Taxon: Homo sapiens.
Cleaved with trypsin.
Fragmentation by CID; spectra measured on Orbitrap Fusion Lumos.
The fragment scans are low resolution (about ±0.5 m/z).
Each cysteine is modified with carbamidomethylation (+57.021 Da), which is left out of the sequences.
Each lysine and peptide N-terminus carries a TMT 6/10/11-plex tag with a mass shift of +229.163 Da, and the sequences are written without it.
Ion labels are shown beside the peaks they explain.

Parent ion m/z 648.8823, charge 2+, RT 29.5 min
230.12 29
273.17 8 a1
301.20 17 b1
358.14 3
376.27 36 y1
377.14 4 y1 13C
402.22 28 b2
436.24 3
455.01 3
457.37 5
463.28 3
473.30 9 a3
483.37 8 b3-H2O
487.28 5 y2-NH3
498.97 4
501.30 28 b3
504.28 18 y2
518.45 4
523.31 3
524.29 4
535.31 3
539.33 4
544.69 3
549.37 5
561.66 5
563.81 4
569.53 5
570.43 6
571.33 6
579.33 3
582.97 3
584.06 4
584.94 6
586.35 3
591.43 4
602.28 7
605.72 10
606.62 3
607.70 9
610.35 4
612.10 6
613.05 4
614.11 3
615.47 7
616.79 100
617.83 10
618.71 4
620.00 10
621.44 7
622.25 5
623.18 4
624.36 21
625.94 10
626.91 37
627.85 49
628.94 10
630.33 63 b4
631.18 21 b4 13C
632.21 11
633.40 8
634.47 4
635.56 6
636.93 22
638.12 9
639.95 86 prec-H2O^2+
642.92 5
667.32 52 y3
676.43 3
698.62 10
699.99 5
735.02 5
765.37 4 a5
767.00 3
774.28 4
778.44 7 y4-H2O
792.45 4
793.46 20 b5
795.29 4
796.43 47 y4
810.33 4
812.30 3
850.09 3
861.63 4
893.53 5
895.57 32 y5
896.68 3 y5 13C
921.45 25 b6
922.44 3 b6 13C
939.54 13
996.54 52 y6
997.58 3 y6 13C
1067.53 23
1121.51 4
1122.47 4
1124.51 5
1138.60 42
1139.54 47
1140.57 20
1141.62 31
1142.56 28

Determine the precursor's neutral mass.
Applying (m/z − 1.00728) × 2 yields 1295.750 Da.

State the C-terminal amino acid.
K, lysine.

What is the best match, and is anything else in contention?
ATVEYQK [very high, 99%]

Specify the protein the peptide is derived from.
Centromere-associated protein E (CENPE, Q02224), residues 2487 to 2493.

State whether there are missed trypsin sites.
No site was missed.

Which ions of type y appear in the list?
y1, y2, y3, y4, y5 and y6.

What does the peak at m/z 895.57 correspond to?
The peak at m/z 895.57 is the ion y5, which here means the last 5 residues (VEYQK), charge 1+.